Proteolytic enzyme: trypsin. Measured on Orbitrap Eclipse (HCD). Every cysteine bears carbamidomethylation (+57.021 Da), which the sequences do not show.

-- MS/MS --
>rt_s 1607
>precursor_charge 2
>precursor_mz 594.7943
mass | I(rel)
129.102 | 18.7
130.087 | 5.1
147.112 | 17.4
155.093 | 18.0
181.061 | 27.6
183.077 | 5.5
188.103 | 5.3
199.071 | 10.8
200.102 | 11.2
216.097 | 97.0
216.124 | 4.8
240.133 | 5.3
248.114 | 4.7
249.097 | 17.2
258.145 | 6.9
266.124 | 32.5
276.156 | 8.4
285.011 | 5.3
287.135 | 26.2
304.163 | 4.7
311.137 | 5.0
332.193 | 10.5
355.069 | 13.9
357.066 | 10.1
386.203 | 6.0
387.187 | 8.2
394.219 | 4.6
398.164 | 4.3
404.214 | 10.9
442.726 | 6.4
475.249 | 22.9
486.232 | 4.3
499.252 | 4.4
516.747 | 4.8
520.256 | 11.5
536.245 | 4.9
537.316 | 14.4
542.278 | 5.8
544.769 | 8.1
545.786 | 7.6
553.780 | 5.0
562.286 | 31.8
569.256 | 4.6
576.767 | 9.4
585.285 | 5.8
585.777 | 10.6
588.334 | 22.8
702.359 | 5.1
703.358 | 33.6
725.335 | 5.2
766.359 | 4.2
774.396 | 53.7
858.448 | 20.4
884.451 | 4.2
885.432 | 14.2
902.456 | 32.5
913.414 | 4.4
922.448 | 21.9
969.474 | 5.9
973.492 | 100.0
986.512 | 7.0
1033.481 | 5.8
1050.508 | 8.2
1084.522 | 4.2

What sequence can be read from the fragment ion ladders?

For precursor m/z 594.7943 and charge 2+: neutral mass 1187.574 Da.

y ladder, starting at 19.018 for water plus a proton, read from the C-terminus:
y1 147.112: +128.094 = K
y2 276.156: +129.044 = E
y3 404.214: +128.058 = Q
y4 475.249: +71.035 = A
y5 588.334: +113.085 = L/I
y6 703.358: +115.024 = D
y7 774.396: +71.038 = A
y8 902.456: +128.060 = Q
y9 973.492: +71.036 = A
Difference between MH+ and the last y ion: 215.09 = a gap, perhaps N + T, or Q + S

Series: b; read from: N-terminus; start: a proton (1.007):
b2 216.097: +215.090 = a gap, perhaps N + T, or Q + S
b3 287.135: +71.038 = A
b5 486.232: +199.097 = a gap, perhaps A + Q

These steps get as far as [215.090 Da]AQADLAQEK, leaving the gaps open. L stands for leucine or isoleucine, which have the same mass.

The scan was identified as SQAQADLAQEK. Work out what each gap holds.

215.090 Da is SQ, whose residues add up to 215.091.
Its calculated mass is 1187.578 Da, and the precursor gives 1187.574.

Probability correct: 0.99
Explained peaks: y1 = 147.112; y2 = 276.156; y3 = 404.214; y4 = 475.249; y5 = 588.334; y6 = 703.358; y7 = 774.396; y8 = 902.456; y9 = 973.492; b2 = 216.097; b3 = 287.135; b5 = 486.232; y1-18 = 129.102; y1-17 = 130.087; y2-18 = 258.145; y3-18 = 386.203; y3-17 = 387.187; y8-18 = 884.451; y8-17 = 885.432; y8-18(2+) = 442.726; y10-17 = 1084.522; y10-18(2+) = 542.278; b2-17 = 199.071; b4-17 = 398.164; a2 = 188.103; int(QA) = 200.102